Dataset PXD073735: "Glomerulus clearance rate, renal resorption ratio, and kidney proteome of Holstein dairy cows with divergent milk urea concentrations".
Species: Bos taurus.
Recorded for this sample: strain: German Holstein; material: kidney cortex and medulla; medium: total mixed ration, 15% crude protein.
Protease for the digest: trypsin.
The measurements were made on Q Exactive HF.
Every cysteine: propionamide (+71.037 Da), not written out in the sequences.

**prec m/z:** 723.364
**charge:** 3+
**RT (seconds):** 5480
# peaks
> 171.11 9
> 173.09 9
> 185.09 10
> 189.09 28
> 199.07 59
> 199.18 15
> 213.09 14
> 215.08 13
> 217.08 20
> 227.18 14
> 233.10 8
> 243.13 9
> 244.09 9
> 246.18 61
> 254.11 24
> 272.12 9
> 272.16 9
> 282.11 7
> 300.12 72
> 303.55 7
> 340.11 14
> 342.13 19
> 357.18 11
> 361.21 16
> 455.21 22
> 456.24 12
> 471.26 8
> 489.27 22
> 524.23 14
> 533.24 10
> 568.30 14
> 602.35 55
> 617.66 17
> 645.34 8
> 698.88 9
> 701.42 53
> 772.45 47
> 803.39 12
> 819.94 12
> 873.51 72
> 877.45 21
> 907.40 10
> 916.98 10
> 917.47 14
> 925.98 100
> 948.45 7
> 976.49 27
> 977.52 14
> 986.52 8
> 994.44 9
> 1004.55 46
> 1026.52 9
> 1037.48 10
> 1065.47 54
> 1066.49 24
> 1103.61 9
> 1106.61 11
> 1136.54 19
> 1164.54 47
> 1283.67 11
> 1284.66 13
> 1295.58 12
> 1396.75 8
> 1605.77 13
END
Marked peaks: no assignments
ID: no reliable match